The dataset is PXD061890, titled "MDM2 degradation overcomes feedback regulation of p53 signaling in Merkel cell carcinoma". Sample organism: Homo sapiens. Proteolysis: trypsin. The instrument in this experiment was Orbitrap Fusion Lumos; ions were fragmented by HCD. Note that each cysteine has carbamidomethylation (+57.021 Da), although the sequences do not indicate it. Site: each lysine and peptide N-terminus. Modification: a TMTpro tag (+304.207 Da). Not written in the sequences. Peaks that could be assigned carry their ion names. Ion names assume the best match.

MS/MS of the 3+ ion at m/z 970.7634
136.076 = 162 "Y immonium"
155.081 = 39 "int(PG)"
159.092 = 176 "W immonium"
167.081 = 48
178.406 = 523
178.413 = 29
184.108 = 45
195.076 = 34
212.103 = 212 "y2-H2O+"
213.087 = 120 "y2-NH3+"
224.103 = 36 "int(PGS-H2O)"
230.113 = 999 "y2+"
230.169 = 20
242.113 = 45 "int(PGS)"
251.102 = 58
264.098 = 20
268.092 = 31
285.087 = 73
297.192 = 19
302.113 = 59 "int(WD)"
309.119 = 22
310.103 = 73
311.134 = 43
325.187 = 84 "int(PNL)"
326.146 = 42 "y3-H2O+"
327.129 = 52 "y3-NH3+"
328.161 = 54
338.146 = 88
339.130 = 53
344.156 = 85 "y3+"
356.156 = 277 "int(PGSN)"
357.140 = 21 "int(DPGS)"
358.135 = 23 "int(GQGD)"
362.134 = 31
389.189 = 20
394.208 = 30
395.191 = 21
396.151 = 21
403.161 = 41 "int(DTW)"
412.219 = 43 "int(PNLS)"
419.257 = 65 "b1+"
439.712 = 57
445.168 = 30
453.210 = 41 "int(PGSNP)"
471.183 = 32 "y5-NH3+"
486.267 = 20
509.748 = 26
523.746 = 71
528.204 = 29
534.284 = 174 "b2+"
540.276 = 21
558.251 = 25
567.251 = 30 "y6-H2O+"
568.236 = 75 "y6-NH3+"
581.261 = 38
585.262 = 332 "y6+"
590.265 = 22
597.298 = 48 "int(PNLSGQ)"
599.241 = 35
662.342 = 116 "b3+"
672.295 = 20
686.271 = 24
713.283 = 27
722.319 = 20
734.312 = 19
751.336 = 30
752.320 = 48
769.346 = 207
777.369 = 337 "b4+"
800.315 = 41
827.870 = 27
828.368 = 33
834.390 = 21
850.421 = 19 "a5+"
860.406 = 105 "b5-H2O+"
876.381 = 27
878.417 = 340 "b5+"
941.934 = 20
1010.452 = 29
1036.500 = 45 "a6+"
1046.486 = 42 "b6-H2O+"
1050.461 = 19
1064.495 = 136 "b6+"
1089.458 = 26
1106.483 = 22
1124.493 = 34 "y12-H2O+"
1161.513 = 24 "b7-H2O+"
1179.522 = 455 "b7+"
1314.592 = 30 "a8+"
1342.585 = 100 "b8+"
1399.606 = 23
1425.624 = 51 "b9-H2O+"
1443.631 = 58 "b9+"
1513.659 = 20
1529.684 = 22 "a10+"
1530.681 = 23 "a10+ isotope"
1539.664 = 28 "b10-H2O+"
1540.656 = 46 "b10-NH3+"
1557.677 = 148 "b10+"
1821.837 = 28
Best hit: NDQDTWDYTNPNLSGQGDPGSNPN 99%
Modifications: only the fixed ones; Monoisotopic mass: 2909.2661 Da; Share of listed intensity explained: 69%; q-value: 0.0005; Protein match: Heterogeneous nuclear ribonucleoprotein L (HNRNPL, P14866); Protein positions: 278-301; Organism: Homo sapiens; Termini: one end was not made by the enzyme